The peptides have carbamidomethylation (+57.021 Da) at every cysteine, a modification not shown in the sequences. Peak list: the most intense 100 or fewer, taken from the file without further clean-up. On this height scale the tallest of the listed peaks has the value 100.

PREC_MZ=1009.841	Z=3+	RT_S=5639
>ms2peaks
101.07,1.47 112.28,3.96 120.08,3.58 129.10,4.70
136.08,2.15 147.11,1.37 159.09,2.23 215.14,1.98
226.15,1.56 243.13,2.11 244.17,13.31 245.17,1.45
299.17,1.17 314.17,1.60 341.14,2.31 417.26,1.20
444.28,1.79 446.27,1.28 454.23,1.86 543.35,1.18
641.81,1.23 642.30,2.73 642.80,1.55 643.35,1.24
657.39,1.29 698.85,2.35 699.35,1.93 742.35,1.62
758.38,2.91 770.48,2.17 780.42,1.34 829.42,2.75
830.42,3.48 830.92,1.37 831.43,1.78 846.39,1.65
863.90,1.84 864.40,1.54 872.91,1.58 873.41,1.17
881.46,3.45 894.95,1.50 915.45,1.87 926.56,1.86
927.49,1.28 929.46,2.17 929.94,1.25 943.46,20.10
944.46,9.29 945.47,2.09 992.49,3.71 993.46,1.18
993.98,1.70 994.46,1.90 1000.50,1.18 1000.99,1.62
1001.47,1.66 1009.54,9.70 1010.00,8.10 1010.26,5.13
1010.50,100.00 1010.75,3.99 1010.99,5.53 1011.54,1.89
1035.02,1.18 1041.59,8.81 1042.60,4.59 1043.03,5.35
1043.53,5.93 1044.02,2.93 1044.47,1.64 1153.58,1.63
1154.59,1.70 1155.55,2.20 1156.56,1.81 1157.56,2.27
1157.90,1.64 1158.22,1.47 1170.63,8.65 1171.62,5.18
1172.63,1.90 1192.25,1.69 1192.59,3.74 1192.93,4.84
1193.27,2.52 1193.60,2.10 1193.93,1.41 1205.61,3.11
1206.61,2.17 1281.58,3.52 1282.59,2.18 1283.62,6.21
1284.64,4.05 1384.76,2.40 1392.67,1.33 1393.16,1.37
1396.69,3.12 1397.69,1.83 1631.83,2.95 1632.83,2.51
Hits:
* FRLPEDANPN(deam)QISCTLEN(deam)GVLNVTVPK - fairly confident, 95%
Molecular formula: C131H211N35O45S
Monoisotopic mass: 3026.5019 Da
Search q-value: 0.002
Identified fragments:
y1 147.11
y2 244.17
y4 444.28
y5 543.35
y6 657.39
y7 770.48
y9 926.56
y10 1041.59
y11 1170.63
y13 1384.76
y15 1631.83
y19++ 1043.03
b3 417.26
b5 643.35
b6 758.38
b7 829.42
b8 943.46
b10 1155.55
b11 1283.62
b11++ 642.30
b12 1396.69
b12++ 698.85
b13++ 742.35
b15++ 872.91
b16++ 929.46
b17++ 993.98
b25++ 1392.67
y1-H2O 129.10
y2-H2O 226.15
b15-H2O++ 863.90
TL internal 215.14
LE internal 243.13
PN(deam)Q internal 341.14
immonium Q 101.07
immonium F 120.08
y2 isotope 245.17
b11++ isotope 642.80
b12++ isotope 699.35
b15-H2O++ isotope 864.40
b15++ isotope 873.41
b8 isotope 944.46
b8 2nd isotope 945.47
y10 isotope 1042.60
y19++ isotope 1043.53
b10 isotope 1156.56
b10 2nd isotope 1157.56
y11 isotope 1171.62
y11 2nd isotope 1172.63
b25++ isotope 1393.16
b12 isotope 1397.69
y15 isotope 1632.83

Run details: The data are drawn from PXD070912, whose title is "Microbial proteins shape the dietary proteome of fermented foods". Sample details: material: tempeh; extract: SDS lysate, S-Trap tryptic peptides. Digestion of the proteins employed trypsin. Instrument = Orbitrap Exploris 480; fragmentation = HCD.